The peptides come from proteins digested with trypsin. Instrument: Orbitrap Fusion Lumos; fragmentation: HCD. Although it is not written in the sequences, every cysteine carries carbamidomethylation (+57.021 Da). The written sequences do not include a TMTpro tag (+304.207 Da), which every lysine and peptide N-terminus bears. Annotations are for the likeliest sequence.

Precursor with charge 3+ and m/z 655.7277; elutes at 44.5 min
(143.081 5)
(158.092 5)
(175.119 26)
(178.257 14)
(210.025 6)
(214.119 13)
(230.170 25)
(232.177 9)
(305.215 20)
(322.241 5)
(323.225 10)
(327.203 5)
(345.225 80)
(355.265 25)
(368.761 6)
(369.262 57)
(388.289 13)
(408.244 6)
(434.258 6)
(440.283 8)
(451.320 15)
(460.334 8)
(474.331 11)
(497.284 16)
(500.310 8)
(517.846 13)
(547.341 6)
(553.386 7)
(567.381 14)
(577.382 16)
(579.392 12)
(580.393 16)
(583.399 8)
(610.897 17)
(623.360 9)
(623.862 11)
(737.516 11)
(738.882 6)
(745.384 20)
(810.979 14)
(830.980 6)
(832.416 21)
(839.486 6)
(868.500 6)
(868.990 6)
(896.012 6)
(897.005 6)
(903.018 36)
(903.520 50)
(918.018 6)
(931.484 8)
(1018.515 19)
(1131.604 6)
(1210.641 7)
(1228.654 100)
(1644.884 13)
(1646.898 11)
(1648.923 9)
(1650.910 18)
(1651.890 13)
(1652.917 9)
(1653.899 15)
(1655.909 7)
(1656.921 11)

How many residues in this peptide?
13 amino acid residues.

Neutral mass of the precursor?
The neutral mass is 1964.161 Da, from (m/z − 1.00728) × 3.

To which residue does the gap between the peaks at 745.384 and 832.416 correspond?
The spacing of 87.032 matches serine (S), whose residue mass is 87.032.

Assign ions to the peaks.
ion	m/z
y12	1228.654
y3	345.225
b1++	369.262
y1	175.119
y8	832.416
whole tag	305.215
y7	745.384
y10	1018.515
b6++	610.897
b5++	567.381
b10++	810.979
b4++	517.846
b1	737.516
b3++	474.331
y9	931.484
y12-H2O	1210.641
b11++	839.486
y11	1131.604
b11-NH3++	830.980
y1-NH3	158.092

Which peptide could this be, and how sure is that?
KPLSVSPSTDGLR (99%)

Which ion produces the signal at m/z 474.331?
Ion: b3++. m/z: 474.331. Corresponds to the first 3 residues (KPL), charge 2+.

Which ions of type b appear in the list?
b1, b3, b4, b5, b6, b10 and b11.

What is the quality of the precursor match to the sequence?
Calculated m/z 655.7257 implies an error of +3.1 ppm.